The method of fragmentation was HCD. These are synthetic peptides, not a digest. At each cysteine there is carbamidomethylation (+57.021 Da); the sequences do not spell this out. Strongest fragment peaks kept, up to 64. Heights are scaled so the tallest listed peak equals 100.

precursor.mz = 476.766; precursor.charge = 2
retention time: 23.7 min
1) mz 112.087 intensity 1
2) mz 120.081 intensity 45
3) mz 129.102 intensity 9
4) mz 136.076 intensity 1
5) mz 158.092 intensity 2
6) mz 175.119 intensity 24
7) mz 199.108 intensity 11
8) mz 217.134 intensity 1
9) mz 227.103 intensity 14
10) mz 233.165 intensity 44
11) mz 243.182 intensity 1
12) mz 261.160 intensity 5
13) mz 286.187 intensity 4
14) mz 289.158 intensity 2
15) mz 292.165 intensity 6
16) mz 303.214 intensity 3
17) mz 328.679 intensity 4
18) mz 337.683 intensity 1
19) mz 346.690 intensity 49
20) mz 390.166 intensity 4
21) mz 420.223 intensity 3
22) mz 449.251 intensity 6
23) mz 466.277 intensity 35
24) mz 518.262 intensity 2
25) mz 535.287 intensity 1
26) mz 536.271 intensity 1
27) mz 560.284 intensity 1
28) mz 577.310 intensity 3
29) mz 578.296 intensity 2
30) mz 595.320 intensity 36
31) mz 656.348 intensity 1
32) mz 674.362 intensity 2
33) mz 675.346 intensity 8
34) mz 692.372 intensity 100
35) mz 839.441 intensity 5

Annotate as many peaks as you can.
175.119 is y1 +R, 303.214 is y2 +K, 466.277 is y3 +Y, 595.320 is y4 +E, 692.372 is y5 +P, 346.690 is y5^2+, 839.441 is y6 +F, 420.223 is y6^2+, 261.160 is b2 +IF, 158.092 is y1-NH3, 286.187 is y2-NH3, 449.251 is y3-NH3, 577.310 is y4-H2O, 578.296 is y4-NH3, 289.158 is y4-H2O^2+, 674.362 is y5-H2O, 675.346 is y5-NH3, 337.683 is y5-H2O^2+, 233.165 is a2, 199.108 is int PE-CO, 227.103 is int PE, 292.165 is int YK, 390.166 is int PEY, 518.262 is int PEYK, 112.087 is immonium R-NH3, 120.081 is immonium F, 136.076 is immonium Y

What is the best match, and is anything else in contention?
IFPEYKR (0.99)

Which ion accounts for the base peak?
At m/z 692.372: y5, corresponding to the last 5 residues (PEYKR), charge 1+.

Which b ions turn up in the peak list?
b2.

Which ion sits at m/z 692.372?
That peak, m/z 692.372, is y5: the last 5 residues (PEYKR), charge 1+.

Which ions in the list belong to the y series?
y1, y2, y3, y4, y5 and y6.